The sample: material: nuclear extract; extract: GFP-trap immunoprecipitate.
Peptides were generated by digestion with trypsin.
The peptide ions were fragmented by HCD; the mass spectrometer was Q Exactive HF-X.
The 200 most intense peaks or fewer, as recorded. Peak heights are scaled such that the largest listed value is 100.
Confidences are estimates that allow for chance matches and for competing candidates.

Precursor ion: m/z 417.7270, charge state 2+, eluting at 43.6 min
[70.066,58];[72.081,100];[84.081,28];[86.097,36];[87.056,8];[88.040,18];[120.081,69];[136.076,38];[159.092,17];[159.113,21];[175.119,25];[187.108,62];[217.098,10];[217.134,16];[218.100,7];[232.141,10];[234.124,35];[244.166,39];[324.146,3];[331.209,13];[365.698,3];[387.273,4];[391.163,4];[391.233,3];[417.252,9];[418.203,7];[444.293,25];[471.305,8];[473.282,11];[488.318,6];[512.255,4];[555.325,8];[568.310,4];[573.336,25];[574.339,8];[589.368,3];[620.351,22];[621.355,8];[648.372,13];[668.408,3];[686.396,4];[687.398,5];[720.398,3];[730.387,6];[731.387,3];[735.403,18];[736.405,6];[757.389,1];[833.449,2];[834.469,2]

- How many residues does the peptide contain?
  It contains 7 residues.

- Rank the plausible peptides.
  NFELVGR, 0.99

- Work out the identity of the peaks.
  72.081 = imm. V, 86.097 = imm. L/I, 87.056 = a1, 120.081 = imm. F, 175.119 = y1, 232.141 = y2, 234.124 = a2, 331.209 = y3, 391.163 = b3, 444.293 = y4, 555.325 = y5-H2O, 573.336 = y5, 574.339 = y5 isotope, 720.398 = y6

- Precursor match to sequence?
  That is an error of -0.1 ppm, since the calculated m/z is 417.7271.

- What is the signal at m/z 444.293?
  The peak at m/z 444.293 is y4: the last 4 residues (LVGR), charge 1+.